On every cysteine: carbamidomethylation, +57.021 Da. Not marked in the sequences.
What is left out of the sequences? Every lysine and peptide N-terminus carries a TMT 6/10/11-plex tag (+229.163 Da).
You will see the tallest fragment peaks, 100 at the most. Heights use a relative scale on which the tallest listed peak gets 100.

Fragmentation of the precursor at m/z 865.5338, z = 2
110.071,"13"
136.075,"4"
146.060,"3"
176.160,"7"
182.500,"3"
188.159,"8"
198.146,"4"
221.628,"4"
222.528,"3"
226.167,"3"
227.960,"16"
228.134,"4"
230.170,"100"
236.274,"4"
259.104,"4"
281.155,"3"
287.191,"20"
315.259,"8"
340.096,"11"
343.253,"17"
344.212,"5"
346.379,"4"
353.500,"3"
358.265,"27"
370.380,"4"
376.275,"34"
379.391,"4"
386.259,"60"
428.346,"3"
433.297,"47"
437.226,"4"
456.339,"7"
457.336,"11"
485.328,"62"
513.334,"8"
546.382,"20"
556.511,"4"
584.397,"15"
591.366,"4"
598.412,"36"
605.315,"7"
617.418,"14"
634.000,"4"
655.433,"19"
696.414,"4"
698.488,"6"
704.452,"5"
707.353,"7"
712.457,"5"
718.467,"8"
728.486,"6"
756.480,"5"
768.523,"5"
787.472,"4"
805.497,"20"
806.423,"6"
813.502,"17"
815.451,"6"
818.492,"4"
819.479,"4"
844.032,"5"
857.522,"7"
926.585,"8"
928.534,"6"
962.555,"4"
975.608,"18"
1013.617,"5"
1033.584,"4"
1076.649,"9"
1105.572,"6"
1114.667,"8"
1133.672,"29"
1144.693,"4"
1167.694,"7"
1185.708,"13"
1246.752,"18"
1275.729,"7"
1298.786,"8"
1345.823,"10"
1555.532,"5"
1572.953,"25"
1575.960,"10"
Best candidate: LIQLASGNTNLK (confidence 90%)
Modified residues: only the fixed ones; Molecular formula: C71[13C]8H138N18[15N]2O22; Explained intensity: 24%; Cleavages seen: 8 of 11; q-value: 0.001; Neutral mass: 1729.053 Da; Stretches of unproven order: S6-G7, T9-L11
Identified fragments: 230.170 -> tag ion; 376.275 -> y1; 358.265 -> y1-H2O; 343.253 -> b1; 584.397 -> b3; 315.259 -> a1; 456.339 -> b2; 768.523 -> b5; 704.452 -> y4; 1033.584 -> y8; 818.492 -> y5; 962.555 -> y7; 428.346 -> a2

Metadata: Sampled organism(s): Drosophila melanogaster. Experimental condition: material: embryos; time: 18-24 h after egg laying; extract: anti-HA immunoprecipitation; mixed conditions: BRWD3-HA IP and Oregon-R control IP, 3 replicates each. Digestion: trypsin. The instrument in this experiment was Orbitrap Fusion; ions were fragmented by HCD.